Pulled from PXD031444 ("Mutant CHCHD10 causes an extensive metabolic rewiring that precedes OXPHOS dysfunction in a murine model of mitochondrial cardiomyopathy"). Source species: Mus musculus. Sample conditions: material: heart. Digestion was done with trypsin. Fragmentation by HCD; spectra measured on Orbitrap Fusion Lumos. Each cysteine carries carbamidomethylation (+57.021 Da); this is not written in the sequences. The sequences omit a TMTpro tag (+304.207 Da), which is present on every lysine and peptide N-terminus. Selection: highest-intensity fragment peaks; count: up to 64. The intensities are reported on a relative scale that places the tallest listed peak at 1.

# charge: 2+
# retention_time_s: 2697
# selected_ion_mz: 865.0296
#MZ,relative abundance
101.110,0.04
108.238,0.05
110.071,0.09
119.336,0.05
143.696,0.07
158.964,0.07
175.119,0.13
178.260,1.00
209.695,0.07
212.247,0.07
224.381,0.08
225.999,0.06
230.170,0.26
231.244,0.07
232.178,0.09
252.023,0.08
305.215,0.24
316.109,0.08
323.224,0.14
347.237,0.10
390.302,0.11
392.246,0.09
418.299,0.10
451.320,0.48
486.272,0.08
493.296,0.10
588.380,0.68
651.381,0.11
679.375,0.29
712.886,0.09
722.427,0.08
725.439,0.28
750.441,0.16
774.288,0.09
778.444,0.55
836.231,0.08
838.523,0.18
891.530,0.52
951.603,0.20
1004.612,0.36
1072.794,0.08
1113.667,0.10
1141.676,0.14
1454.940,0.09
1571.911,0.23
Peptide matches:
1) STWVILHHK: 0.99
PTMs: only the fixed ones
Elemental formula: C69[13C]14H131N17[15N]4O18
Error: +6.6 ppm
Matched intensity: 53%
Backbone bonds with an ion: 8 of 8
Protein match: Cytochrome b5 (Cyb5a, P56395)
Position in protein: 25-33
Precursor neutral mass: 1728.045 Da
Residues the ladder does not order: none
Peak identities:
* 110.071 = immonium H
* 305.215 = whole tag
* 392.246 = b1
* 451.320 = y1
* 493.296 = b2
* 588.380 = y2
* 651.381 = a3
* 679.375 = b3
* 725.439 = y3
* 778.444 = b4
* 838.523 = y4
* 891.530 = b5
* 951.603 = y5
* 1004.612 = b6
* 1141.676 = b7